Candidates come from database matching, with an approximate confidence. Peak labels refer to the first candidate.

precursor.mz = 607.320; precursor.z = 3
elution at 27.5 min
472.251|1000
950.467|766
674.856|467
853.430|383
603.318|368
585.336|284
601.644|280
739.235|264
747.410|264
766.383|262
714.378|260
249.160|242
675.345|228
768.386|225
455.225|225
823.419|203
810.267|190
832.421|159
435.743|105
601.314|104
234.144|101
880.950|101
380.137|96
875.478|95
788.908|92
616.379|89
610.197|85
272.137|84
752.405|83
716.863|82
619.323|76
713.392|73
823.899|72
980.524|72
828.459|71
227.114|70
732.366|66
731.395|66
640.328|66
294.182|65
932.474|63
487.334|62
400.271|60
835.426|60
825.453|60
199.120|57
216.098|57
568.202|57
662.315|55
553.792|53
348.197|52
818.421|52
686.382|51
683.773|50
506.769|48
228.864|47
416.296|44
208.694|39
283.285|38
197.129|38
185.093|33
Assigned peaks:
603.32 → y5
766.38 → y6 +Y
950.47 → y8 +PS
553.79 → y9^2+ +R
674.86 → y11^2+ +IE
732.37 → y12^2+ +D
788.91 → y13^2+ +L
832.42 → y14^2+ +S
472.25 → b4
585.34 → b5 +I
714.38 → b6 +E
435.74 → b7^2+ +R
716.86 → b12^2+
823.42 → b14^2+ +VN
272.14 → y2-NH3
227.11 → b2-NH3
455.23 → b4-NH3
686.38 → a6
601.31 → prec-H2O^3+
601.64 → prec-NH3^3+
185.09 → int(PS)
216.10 → int(TN)
662.32 → int(PSYTNV)
Sequences that fit: {"RSLDIERPSYTNVNR": "very high, 99%"}
Intensity explained: 57% | Bond coverage: 11 of 14 | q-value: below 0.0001 | Stretches of unproven order: P8-S9, T11-N12, V13-N14

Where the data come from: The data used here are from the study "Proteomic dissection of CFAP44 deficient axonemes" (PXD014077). The sample is from Leishmania mexicana MHOM/GT/2001/U1103. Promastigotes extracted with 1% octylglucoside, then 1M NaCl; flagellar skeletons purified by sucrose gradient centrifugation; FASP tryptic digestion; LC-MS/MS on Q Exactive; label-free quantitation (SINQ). Experimental condition: strain: MHOM/GT/2001/U1103 Cas9 T7; material: flagellar skeletons (axonemes) of promastigotes; genotype: parental (Cas9 T7); extract: detergent- and salt-insoluble flagellar skeleton fraction. Proteins were digested with trypsin. The fragmentation method was HCD, and the measurements were made on Q Exactive.